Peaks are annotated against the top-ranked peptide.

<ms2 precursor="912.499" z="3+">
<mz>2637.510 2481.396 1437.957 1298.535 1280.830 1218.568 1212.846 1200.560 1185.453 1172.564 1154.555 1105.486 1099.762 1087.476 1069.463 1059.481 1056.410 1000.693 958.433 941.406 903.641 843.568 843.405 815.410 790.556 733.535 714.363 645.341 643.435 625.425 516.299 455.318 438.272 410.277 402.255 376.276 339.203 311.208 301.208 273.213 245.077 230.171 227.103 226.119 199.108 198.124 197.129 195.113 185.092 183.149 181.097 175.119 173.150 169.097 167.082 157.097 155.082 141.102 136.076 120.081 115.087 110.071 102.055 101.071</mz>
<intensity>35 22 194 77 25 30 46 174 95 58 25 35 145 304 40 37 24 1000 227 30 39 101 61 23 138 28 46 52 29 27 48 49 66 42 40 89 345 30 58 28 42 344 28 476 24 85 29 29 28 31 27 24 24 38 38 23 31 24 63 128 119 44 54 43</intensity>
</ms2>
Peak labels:
m/z 376.276: y1 +K[TMT6plex]
m/z 733.535: y2 +K[TMT6plex]
m/z 790.556: y3 +G
m/z 903.641: y4 +I
m/z 1000.693: y5 +P
m/z 1099.762: y6 +V
m/z 1212.846: y7 +L
m/z 1437.957: y9 +PQ
m/z 301.208: b1 +[TMT6plex]-A
m/z 402.255: b2 +T
m/z 516.299: b3 +N
m/z 645.341: b4 +E
m/z 1056.410: b7 +S[Phospho]ED
m/z 1185.453: b8 +E
m/z 1298.535: b9 +I
m/z 714.363: b5-H3PO4
m/z 843.405: b6-H3PO4
m/z 958.433: b7-H3PO4
m/z 1087.476: b8-H3PO4
m/z 1200.560: b9-H3PO4
m/z 273.213: a1
m/z 197.129: VP internal
m/z 198.124: PQ-CO internal
m/z 226.119: PQ internal
m/z 245.077: ED internal
m/z 339.203: IPQ internal
m/z 438.272: PQLV internal
m/z 625.425: PIGK[TMT6plex] internal
m/z 101.071: imm. Q
m/z 102.055: imm. E
m/z 230.171: intact tag
Leading candidate: [TMT6plex]-ATNES[Phospho]EDEIPQLVPIGK[TMT6plex]K[TMT6plex]
Reliability: 99%
PTMs: a TMT 6/10/11-plex tag on the N-terminus, phosphorylation on S5, a TMT 6/10/11-plex tag on K17 and a TMT 6/10/11-plex tag on K18
Bond coverage: 14 of 17
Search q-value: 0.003
Protein's organism: Homo sapiens
Neutral mass: 2734.475 Da

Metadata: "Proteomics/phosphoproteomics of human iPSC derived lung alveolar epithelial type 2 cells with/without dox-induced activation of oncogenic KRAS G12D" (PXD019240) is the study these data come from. Sample origin: Homo sapiens. Conditions of this sample: strain: iPSC line with NKX2-1 GFP and SFTPC tdTomato reporters; material: iPSC-derived alveolar epithelial type 2 cells; genotype: doxycycline-inducible KRAS G12D in AAVS1; extract: phosphopeptide enrichment; tmt mix: doxycycline vs vehicle. Cleavage enzyme: trypsin. Instrument of acquisition: Q Exactive HF-X. Fragments with a clear isotope pattern were recalculated as singly charged ions.